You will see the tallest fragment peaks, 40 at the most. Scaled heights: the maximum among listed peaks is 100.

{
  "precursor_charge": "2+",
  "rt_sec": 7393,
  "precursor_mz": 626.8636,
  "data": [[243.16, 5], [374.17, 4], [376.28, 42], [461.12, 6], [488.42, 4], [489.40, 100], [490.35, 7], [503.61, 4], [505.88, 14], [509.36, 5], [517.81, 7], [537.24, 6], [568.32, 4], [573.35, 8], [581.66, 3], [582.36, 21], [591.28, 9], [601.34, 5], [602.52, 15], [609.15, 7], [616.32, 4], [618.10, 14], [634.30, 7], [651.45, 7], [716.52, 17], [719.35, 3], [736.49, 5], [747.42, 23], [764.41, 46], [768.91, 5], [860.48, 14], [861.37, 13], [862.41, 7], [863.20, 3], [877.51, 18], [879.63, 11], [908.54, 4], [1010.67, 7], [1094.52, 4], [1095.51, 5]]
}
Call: LEMYNILK[+229.1629] (99%)
Modifications: a TMT 6/10/11-plex tag on K8; Molecular formula: C55[13C]4H98N11[15N]O15S; Monoisotopic mass: 1251.7100 Da; Precursor error: +2.1 ppm; Bonds covered: 6 of 7; Protein: Threonine--tRNA ligase 1, cytoplasmic (TARS1, P26639); Residues: 58-65; Order not fixed by the main ion series: L1-E2
Peaks accounted for: b2 at 243.16 | b3 at 374.17 | y1 at 376.28 | y2 at 489.40 | y2 isotope at 490.35 | y6++ at 505.88 | a4 at 509.36 | b4 at 537.24 | y3 at 602.52 | p-H2O++ at 618.10 | b5-NH3 at 634.30 | b5 at 651.45 | y4 at 716.52 | a6 at 736.49 | b6-NH3 at 747.42 | b6 at 764.41 | b7-NH3 at 860.48 | b7 at 877.51 | y5 at 879.63 | y6 at 1010.67

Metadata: Species sampled: Homo sapiens. Sample details: run type: fraction series; strain: Jurkat; material: cells; health: T-cell acute lymphoblastic leukemia cell line; time: 4 hours; tmt channels: vehicle (DMSO) x3, ALV1 1 µM, ALV2 1 µM; fraction: 15. Enzyme used for proteolysis: trypsin. Instrument: Orbitrap Fusion Lumos, CID. Fragment masses are of low resolution, good to about 0.5 m/z.